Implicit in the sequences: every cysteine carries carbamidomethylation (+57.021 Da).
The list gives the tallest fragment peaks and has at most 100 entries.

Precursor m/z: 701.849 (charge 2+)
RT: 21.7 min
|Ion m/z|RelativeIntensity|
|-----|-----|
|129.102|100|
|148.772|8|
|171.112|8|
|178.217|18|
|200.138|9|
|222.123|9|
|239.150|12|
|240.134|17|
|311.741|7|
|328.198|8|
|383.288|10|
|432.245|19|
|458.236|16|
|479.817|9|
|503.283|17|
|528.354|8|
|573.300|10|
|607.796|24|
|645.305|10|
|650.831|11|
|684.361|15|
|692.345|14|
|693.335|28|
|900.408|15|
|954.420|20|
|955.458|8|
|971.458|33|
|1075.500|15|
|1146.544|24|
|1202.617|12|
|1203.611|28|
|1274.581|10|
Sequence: KQATNNNEAKN[+0.9840]GI [firm]
Modifications: deamidation on N11
Elemental formula: C56H95N19O23
Share of listed intensity explained: 47%
Species: Homo sapiens
Precursor neutral mass: 1401.683 Da
Fragment ions:
y2-18: 171.112
internal AK: 200.138
b2-18: 239.150
b2-17: 240.134
b3: 328.198
y4: 432.245
y5: 503.283
b11^2+: 607.796
parent-17^2+: 693.335
b8: 900.408
b9-17: 954.420
b9: 971.458
y10: 1075.500
y11: 1146.544
y12: 1274.581

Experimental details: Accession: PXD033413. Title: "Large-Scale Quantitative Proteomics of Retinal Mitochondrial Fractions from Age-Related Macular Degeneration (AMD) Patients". The sample derives from Homo sapiens. Sample conditions: material: retinal pigment epithelium, organelle-enriched fraction; clinical group: no AMD (Minnesota Grading System stage 1). The peptides result from digestion with trypsin. The measurements were made on Orbitrap Fusion Lumos.